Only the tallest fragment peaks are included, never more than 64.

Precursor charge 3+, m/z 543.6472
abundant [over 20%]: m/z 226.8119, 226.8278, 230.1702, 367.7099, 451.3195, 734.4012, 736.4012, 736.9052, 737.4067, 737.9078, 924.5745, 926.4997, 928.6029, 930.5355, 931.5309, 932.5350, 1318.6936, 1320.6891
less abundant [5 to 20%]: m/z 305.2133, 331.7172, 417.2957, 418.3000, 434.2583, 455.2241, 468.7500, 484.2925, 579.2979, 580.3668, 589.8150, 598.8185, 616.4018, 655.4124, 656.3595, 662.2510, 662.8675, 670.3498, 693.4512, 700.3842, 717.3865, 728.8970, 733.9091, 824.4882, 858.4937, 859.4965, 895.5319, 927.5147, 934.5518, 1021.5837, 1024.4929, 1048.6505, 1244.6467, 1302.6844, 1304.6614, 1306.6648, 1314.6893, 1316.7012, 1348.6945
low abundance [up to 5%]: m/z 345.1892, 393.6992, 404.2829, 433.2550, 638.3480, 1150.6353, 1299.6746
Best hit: [TMTpro]-GRTDAMLEK[TMTpro], probability 98%
Elemental formula: C57[13C]14H123N15[15N]4O21S
Theoretical neutral mass: 1627.9213 Da
Explained intensity: 17%
Bonds covered: 5 of 8
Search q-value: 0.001
Measured neutral mass: 1627.920 Da
What each peak is:
mz,ion
305.2133,intact tag
367.7099,b4 2+
451.3195,y1
468.7500,b6 2+
580.3668,y2
589.8150,b8 2+
693.4512,y3
717.3865,b4-NH3
734.4012,b4
824.4882,y4
895.5319,y5

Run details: The peptides come from proteins digested with trypsin. Measured on Orbitrap Fusion Lumos.